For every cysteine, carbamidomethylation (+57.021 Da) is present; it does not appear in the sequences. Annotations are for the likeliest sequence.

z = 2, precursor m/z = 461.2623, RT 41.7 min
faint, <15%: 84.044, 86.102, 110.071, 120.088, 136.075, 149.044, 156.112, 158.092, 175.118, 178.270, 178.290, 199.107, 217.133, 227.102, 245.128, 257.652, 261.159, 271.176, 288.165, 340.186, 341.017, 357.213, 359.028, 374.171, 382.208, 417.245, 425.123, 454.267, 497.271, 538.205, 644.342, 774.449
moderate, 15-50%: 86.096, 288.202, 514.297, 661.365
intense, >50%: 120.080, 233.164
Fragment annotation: 120.08 [imm(F)], 233.16 [a2], 514.30 [y4], 288.20 [y2], 86.10 [imm(L/I)], 661.37 [y5], 175.12 [y1], 261.16 [b2], 257.65 [y4^2], 227.10 [internal PE], 417.25 [y3], 497.27 [y4-NH3], 271.18 [y2-NH3], 158.09 [y1-NH3], 340.19 [internal PEL], 644.34 [y5-NH3], 217.13 [internal FP-CO], 199.11 [internal PE-CO], 374.17 [internal FPE], 245.13 [internal FP], 774.45 [y6], 84.04 [imm(E-H2O)]
Candidate sequences:
1) FLFPELR [99%]
Elemental formula: C46H68N10O10
Calculated mass: 920.5120 Da
Explained intensity: 93%
Cleavages seen: 6 of 6
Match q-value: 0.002
Protein's organism: Homo sapiens
Residues whose order the peaks leave open: none

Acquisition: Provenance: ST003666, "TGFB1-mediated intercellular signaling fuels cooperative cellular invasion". Organism: Homo sapiens. The sample: material: conditioned medium; strain: follower subpopulation. Digestion of the proteins employed trypsin. Mass spectrometer: Thermo Orbitrap Fusion Lumos Tribrid. Fragmentation method: HCD.